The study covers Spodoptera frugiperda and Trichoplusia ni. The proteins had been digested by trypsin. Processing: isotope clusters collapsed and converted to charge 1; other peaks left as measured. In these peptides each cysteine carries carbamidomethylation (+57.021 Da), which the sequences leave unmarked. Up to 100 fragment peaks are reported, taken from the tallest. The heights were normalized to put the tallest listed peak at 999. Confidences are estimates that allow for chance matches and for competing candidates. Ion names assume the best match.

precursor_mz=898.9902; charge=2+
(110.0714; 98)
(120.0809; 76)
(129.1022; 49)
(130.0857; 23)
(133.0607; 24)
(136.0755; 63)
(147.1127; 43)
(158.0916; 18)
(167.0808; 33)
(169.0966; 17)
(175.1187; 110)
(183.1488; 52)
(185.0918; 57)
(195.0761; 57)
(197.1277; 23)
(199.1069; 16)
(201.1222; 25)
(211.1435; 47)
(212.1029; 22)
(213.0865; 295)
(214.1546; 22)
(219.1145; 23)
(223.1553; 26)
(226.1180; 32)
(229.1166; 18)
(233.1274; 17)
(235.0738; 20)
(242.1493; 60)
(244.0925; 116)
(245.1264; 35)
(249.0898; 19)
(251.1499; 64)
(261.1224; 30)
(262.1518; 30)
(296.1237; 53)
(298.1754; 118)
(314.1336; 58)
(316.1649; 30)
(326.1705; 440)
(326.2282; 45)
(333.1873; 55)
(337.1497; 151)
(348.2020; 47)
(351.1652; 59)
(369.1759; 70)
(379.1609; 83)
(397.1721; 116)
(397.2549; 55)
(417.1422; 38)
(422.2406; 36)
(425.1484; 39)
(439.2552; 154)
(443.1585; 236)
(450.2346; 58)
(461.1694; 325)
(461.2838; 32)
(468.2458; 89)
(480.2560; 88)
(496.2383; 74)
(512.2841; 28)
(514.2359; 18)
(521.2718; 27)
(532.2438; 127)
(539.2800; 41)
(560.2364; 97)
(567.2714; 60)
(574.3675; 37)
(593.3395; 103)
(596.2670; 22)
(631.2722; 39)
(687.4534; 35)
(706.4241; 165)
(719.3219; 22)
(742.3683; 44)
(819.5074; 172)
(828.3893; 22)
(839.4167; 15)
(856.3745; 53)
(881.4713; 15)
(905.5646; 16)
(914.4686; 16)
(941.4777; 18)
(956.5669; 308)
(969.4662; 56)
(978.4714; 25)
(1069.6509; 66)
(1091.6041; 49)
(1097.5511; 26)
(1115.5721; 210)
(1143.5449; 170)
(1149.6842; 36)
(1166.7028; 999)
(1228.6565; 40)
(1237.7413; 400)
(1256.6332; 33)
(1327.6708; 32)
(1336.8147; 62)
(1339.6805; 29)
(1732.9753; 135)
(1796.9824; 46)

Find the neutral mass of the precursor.
With 1.00728 as the proton mass, (m/z − 1.00728) × 2 = 1795.966 Da.

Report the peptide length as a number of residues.
Number of residues: 16.

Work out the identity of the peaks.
{"y_1": 175.1187, "y_2": 262.1518, "y_3": 333.1873, "y_4": 480.2560, "y_5": 593.3395, "y_6": 706.4241, "y_7": 819.5074, "y_8": 956.5669, "y_9": 1069.6509, "y_10": 1166.7028, "y_11": 1237.7413, "y_12": 1336.8147, "b_2": 213.0865, "b_3": 314.1336, "b_4": 461.1694, "b_5": 560.2364, "b_6": 631.2722, "b_9": 978.4714, "y_1-NH3": 158.0916, "y_2-NH3": 245.1264, "y_3-NH3": 316.1649, "y_10-NH3": 1149.6842, "b_2-H2O": 195.0761, "b_3-H2O": 296.1237, "b_4-CH4SO": 397.1721, "b_4-H2O": 443.1585, "b_5-CH4SO": 496.2383, "b_9-CH4SO": 914.4686, "a_2": 185.0918, "a_5": 532.2438, "internal-AP": 169.0966, "internal-PL-CO": 183.1488, "internal-PL": 211.1435, "internal-FA": 219.1145, "internal-LH-CO": 223.1553, "internal-TM[Oxidation]": 249.0898, "internal-LH": 251.1499, "internal-PLH": 348.2020, "internal-PLHL": 461.2838, "internal-PLHLL": 574.3675, "internal-PLHLLL": 687.4534, "immonium H": 110.0714, "immonium F": 120.0809}

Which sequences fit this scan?
[Gln->pyro-Glu]-QTTM[Oxidation]VAPLHLLLFASR 99%

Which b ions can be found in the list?
b2, b3, b4, b5, b6 and b9.

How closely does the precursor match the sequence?
Calc. m/z 898.9900, error +0.2 ppm.

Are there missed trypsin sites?
No missed cleavages.

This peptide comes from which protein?
RNA helicase (LOC118270231, A0A9R0DV37, Spodoptera frugiperda), residues 1074 to 1089 (other genes whose proteins hold it: 1).